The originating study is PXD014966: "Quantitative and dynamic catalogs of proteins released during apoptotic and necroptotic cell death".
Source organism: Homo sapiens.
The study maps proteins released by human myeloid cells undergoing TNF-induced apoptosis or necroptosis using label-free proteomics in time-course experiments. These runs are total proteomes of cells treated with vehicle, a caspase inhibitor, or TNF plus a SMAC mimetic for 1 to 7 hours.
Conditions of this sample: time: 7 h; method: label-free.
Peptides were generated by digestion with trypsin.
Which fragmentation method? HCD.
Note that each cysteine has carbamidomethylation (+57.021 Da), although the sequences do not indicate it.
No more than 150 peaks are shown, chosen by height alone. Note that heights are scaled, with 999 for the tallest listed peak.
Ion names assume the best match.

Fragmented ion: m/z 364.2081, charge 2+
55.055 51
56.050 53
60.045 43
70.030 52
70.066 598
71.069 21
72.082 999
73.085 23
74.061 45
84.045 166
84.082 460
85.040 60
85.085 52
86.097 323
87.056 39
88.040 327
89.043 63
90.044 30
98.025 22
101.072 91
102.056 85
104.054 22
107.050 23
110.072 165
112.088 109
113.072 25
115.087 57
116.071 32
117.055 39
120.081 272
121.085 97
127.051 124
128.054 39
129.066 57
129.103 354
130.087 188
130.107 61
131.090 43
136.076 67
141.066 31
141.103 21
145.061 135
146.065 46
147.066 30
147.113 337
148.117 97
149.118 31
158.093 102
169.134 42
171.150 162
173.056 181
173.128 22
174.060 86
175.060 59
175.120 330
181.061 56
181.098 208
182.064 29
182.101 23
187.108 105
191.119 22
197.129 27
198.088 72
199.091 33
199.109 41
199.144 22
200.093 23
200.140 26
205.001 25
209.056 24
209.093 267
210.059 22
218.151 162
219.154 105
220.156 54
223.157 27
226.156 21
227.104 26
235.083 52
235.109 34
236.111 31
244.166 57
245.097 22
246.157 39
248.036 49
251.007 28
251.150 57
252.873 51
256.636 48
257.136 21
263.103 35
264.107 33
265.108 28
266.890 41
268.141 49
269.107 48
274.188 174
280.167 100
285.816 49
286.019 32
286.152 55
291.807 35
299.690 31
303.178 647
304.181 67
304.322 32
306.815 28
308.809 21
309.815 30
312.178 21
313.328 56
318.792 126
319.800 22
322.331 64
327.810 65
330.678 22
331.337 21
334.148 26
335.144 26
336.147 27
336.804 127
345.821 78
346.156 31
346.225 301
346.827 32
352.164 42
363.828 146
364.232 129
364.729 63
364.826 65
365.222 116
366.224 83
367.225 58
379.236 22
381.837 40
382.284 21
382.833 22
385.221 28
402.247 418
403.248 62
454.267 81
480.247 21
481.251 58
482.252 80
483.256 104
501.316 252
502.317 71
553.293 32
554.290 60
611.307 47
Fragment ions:
y1 175.12
y2 246.16
y3 303.18
y4 402.25
y5 501.32
y6++ 299.69
b2 227.10
y1-NH3 158.09
y3-NH3 286.15
y4-NH3 385.22
b2-H2O 209.09
a1 102.06
a2 199.11
immonium P 70.07
immonium V 72.08
immonium E-H2O 84.05
immonium R-NH3 112.09
immonium P 13C 71.07
immonium V 13C 73.09
y3 13C 304.18
y4 13C 403.25
y5 13C 502.32
Suggested sequence: EPVVGAR (high)
Chemical formula: C31H54N10O10
Monoisotopic mass: 726.4024 Da
Taxon: Homo sapiens
Residues whose order the peaks leave open: none